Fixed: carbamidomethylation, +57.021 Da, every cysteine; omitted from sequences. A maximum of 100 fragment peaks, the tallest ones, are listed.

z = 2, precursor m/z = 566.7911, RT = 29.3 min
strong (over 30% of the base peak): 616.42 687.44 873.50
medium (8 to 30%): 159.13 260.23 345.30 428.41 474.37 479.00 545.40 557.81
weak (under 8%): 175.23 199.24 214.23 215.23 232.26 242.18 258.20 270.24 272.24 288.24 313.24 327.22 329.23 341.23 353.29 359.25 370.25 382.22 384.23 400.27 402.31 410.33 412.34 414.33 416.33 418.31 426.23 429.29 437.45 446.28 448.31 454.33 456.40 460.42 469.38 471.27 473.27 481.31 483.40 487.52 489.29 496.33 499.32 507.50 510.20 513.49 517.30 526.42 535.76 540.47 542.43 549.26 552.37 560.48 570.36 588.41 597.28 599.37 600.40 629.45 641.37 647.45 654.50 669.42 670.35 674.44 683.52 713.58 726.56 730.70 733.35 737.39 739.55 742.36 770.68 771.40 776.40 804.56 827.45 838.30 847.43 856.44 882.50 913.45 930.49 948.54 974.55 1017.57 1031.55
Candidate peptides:
  TGTWAAAEGLR (confidence 99%)
PTMs: none
Calculated monoisotopic mass: 1131.5673 Da
Precursor error: +0.3 ppm
Intensity explained: 73%
Measured neutral mass: 1131.568 Da
Order taken from the database: none
Annotated peaks:
* 175.23 = y1
* 242.18 = b3-H2O
* 260.23 = b3
* 270.24 = y2-H2O
* 288.24 = y2
* 345.30 = y3
* 418.31 = a4
* 428.41 = y8-H2O++ or b4-H2O
* 437.45 = y8++
* 456.40 = y4-H2O
* 474.37 = y4
* 479.00 = y9-H2O++
* 489.29 = a5
* 499.32 = b5-H2O
* 517.30 = b5
* 545.40 = y5
* 557.81 = parent-H2O++
* 570.36 = b6-H2O
* 599.37 = y6-NH3
* 600.40 = y6-NH3 M+1
* 616.42 = y6
* 641.37 = b7-H2O
* 669.42 = y7-H2O
* 670.35 = y7-H2O M+1
* 687.44 = y7
* 827.45 = b9-H2O
* 856.44 = y8-NH3
* 873.50 = y8
* 930.49 = a10
* 974.55 = y9
* 1031.55 = y10

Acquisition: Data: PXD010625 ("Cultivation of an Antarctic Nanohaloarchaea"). Digestion enzyme: trypsin. The mass spectrometer used for acquisition was Orbitrap Fusion Lumos. Expect fragment mass errors of up to 0.5 m/z.